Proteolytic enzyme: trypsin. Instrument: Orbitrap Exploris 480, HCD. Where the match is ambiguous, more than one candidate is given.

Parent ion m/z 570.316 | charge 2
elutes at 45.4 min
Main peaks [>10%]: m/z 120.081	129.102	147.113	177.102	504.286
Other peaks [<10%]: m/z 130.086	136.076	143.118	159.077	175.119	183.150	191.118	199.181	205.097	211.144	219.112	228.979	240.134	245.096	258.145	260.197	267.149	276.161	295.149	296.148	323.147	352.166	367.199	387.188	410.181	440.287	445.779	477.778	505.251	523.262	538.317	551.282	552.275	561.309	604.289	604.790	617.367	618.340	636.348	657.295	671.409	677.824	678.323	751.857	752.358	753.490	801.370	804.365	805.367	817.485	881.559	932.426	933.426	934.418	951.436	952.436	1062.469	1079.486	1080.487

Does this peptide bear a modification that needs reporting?
Yes. The peptide carries the following: oxidation on M9.

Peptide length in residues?
The peptide has 11 residues.

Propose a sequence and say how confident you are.
AGGHSLIPM(ox)LK, confident

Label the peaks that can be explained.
[(129.102, "y1-H2O"), (130.086, "y1-NH3"), (147.113, "y1"), (260.197, "y2"), (323.147, "b4"), (367.199, "b8(2+)"), (410.181, "b5"), (440.287, "y4-CH4SO"), (445.779, "y8-CH4SO(2+)"), (477.778, "y8(2+)"), (504.286, "y4"), (505.251, "b6-H2O"), (523.262, "b6"), (538.317, "precursor-CH4SO(2+)"), (561.309, "precursor-H2O(2+)"), (617.367, "y5"), (618.340, "b7-H2O"), (636.348, "b7"), (753.490, "y7-CH4SO"), (817.485, "y7")]